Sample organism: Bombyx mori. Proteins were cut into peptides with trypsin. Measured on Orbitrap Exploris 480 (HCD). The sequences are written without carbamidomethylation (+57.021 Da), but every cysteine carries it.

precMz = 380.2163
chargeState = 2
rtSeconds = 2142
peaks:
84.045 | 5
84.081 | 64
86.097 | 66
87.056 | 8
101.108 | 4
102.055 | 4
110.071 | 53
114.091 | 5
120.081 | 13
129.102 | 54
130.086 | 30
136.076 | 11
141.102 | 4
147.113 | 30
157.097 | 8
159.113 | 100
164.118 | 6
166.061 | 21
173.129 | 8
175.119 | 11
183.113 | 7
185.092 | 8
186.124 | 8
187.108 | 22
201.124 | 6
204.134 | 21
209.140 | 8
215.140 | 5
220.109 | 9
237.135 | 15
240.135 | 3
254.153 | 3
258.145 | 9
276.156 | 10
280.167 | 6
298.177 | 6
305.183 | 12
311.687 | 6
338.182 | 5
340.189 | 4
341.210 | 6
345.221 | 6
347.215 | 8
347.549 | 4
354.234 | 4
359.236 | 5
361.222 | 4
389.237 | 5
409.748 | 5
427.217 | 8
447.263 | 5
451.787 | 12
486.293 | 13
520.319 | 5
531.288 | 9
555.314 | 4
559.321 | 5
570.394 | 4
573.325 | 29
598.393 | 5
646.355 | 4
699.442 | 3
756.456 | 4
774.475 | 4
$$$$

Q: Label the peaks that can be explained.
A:
m/z 147.113: y1+
m/z 276.156: y2+
m/z 389.237: y3+
m/z 486.293: y4+
m/z 573.325: y5+
m/z 187.108: b2+
m/z 129.102: y1-H2O+
m/z 130.086: y1-NH3+
m/z 258.145: y2-H2O+
m/z 555.314: y5-H2O+
m/z 159.113: a2+
m/z 280.167: internal SPL-H2O
m/z 298.177: internal SPL
m/z 340.189: internal PLE
m/z 427.217: internal SPLE
m/z 84.045: Imm-E-H2O
m/z 84.081: Imm-K-NH3
m/z 86.097: Imm-L/I
m/z 101.108: Imm-K
m/z 102.055: Imm-E

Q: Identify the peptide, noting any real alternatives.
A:
  SVSPLEK (0.99)

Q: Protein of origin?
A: Bifunctional glutamate/proline--tRNA ligase (A0A8R2HP68), residues 67 to 73 (other genes whose proteins hold it: 1).

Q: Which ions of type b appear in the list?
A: b2.

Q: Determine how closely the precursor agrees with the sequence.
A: The theoretical m/z is 380.2160, which gives an error of +0.8 ppm.